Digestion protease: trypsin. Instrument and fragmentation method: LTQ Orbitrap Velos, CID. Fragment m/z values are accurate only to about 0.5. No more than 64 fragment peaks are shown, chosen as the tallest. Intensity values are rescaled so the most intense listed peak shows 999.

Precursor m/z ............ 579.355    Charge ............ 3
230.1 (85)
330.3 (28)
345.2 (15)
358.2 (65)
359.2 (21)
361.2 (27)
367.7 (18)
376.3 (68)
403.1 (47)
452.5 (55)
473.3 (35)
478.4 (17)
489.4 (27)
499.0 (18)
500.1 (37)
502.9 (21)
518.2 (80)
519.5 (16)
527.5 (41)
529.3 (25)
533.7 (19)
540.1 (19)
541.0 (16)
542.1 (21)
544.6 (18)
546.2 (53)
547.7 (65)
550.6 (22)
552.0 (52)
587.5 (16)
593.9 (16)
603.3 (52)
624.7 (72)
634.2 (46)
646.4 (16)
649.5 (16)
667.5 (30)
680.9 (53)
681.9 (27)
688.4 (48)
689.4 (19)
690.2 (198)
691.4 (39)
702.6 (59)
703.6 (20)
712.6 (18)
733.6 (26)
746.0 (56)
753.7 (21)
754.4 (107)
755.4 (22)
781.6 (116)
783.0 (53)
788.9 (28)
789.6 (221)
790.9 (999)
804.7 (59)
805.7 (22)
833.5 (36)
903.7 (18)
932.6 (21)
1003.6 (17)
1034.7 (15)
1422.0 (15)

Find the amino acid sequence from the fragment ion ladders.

The precursor sits at m/z 579.355 with charge 3+, so the neutral mass is 1735.043 Da.

For the y series, read from the C-terminus and start from water plus a proton (19.018):
y1 376.3: +357.3 = K(+229.16)
y2 733.6: +357.3 = K(+229.16)
y3 804.7: +71.1 = A
y4 903.7: +99.0 = V
y5 1034.7: +131.0 = M
Intact peptide (MH+) less the final y ion: 701.4 = perhaps D + K(+229.16), after taking off the terminal +229.16 (order unknown)

The b ladder begins at 1.007 (a proton) and is read from the N-terminus:
b1 358.2: +357.2 = Q with the terminal +229.16
b2 489.4: +131.2 = M
b3 603.3: +113.9 = N
b4 702.6: +99.3 = V
b5 833.5: +130.9 = M
b6 932.6: +99.1 = V
b7 1003.6: +71.0 = A
Subtracting water and the last b ion from MH+: 714.4 = maybe K(+229.16) + K(+229.16)

Peptide match (+229.16)-QMNVMVAK(+229.16)K(+229.16); calc. mass 1735.046 Da.

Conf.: 0.99
Ion assignments: 330.3 [a1], 358.2 [b1], 376.3 [y1], 452.5 [y4(2+)], 489.4 [b2], 518.2 [y5(2+)], 603.3 [b3], 624.7 [y7(2+)], 690.2 [y8(2+)], 702.6 [b4], 703.6 [b4 iso1], 733.6 [y2], 804.7 [y3], 805.7 [y3 iso1], 833.5 [b5], 903.7 [y4], 932.6 [b6], 1003.6 [b7], 1034.7 [y5]